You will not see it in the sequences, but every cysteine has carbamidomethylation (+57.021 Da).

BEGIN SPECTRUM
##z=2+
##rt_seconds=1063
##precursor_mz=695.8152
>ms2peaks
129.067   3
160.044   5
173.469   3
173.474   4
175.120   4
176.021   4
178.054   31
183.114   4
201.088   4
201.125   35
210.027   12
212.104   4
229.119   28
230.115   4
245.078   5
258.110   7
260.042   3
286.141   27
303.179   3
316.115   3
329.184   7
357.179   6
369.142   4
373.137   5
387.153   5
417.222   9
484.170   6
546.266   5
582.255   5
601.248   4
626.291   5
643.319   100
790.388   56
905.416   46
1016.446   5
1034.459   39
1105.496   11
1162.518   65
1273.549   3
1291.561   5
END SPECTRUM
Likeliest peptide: VEGAEDFPENGAR
Probability correct: 99%
Not ruled out: -
Modifications: none | Chemical formula: C58H87N17O23 | Calculated mass: 1389.6161 Da | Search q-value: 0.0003
Peak assignments:
  175.12 y1 +R
  303.18 y3 +GA
  417.22 y4 +N
  546.27 y5 +E
  643.32 y6 +P
  790.39 y7 +F
  905.42 y8 +D
  1034.46 y9 +E
  1105.50 y10 +A
  1162.52 y11 +G
  1291.56 y12 +E
  229.12 b2 +VE
  286.14 b3 +G
  357.18 b4 +A
  601.25 b6 +ED
  626.29 y6-NH3
  1016.45 y9-H2O
  1273.55 y12-H2O
  201.13 a2
  329.18 a4
  129.07 int. GA
  201.09 int. AE
  245.08 int. ED
  258.11 int. EGA
  316.12 int. AED
  373.14 int. GAED
  387.15 int. EGAE

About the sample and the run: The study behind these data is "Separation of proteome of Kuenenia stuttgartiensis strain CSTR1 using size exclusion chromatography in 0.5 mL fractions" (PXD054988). Species of origin: Candidatus Kuenenia stuttgartensis. Peptides were produced with trypsin as the protease. Instrument: Orbitrap Fusion, HCD.